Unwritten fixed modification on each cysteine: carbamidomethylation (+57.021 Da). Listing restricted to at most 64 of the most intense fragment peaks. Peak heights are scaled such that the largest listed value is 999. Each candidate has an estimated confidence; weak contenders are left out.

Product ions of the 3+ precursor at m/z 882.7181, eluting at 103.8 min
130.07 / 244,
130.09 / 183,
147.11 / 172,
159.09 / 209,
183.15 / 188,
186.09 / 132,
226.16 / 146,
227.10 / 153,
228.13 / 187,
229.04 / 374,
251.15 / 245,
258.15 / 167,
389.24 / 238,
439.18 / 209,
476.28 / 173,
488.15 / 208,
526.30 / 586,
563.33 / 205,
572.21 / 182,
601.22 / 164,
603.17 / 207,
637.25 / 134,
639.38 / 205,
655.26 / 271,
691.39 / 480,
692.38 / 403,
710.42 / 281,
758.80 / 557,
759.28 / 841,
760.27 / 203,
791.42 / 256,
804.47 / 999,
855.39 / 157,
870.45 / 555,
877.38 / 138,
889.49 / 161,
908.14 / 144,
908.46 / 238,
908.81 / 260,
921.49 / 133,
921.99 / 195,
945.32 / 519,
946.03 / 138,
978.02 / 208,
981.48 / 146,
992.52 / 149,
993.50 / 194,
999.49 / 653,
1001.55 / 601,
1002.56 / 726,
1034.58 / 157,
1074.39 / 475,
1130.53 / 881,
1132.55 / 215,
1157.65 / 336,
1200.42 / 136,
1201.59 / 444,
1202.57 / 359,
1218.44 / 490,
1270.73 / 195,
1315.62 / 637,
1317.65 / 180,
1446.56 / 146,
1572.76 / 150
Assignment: (+27.99)-KPDCDDWESGLNAMECALHLEK - moderate, 70%
Assigned peaks: 130.09 -> y1-NH3; 147.11 -> y1; 159.09 -> immonium W; 186.09 -> internal NA; 226.16 -> a2; 228.13 -> internal LN; 251.15 -> internal LH; 258.15 -> y2-H2O; 389.24 -> y3; 488.15 -> internal PDCD; 526.30 -> y4; 572.21 -> b9-H2O++; 601.22 -> b10-NH3++; 603.17 -> internal PDCDD; 639.38 -> y5; 710.42 -> y6; 758.80 -> b13++; 870.45 -> y7; 945.32 -> b7; 981.48 -> y8-H2O; 999.49 -> y8; 1074.39 -> b8; 1130.53 -> y9; 1200.42 -> b10-H2O; 1201.59 -> y10; 1218.44 -> b10; 1315.62 -> y11; 1572.76 -> y14

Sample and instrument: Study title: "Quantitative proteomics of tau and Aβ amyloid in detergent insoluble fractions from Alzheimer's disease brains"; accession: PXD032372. Taxon: Homo sapiens. Conditions of this sample: material: frontal cortex; clinical group: Alzheimer's disease. The peptides come from proteins digested with trypsin. Acquisition details: instrument Orbitrap Eclipse, fragmentation HCD.